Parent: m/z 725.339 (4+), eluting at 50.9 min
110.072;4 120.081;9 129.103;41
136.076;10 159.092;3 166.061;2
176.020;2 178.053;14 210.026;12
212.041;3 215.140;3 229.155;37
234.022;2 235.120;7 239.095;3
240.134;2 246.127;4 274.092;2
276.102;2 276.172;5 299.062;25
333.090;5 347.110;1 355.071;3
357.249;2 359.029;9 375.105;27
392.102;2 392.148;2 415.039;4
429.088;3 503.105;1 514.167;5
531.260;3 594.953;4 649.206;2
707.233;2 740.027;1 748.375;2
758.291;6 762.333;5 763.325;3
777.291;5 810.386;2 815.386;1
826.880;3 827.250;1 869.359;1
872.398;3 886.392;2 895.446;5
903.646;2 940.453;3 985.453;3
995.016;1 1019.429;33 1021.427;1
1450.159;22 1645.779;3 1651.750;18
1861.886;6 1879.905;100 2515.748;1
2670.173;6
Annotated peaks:
110.072: H immonium
120.081: F immonium
136.076: Y immonium
215.140: a2
229.155: y2
235.120: PH internal
276.172: FK internal
357.249: y3
392.148: FDE internal
531.260: b4
594.953: y14+++
758.291: PHEC(cam)YA internal
762.333: b6
886.392: b8-H2O
895.446: y7
940.453: y15++
1019.429: b9
1645.779: y13
1861.886: y15-H2O
1879.905: y15
2670.173: b22
Rank 1: LEKC(cam)C(cam)AAADPHEC(cam)YAKVFDEFKPL (90%)
Mods: carbamidomethylation on C4, carbamidomethylation on C5 and carbamidomethylation on C13
Elemental formula: C128H192N32O39S3
Theoretical neutral mass: 2897.3187 Da
Cleavages seen: 8 of 23
Source protein: Albumin (ALB, P02768)
Residues: 381-404

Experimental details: This one is from Homo sapiens. Plasma (50 µL) precipitated with 80% acetonitrile (with bovine insulin internal standard), supernatant dried under nitrogen, Oasis HLB PRiME SPE cleanup, reconstituted in 0.1% formic acid; LC-MS on Q Exactive Plus. Proteolytic digestion was not part of the sample preparation.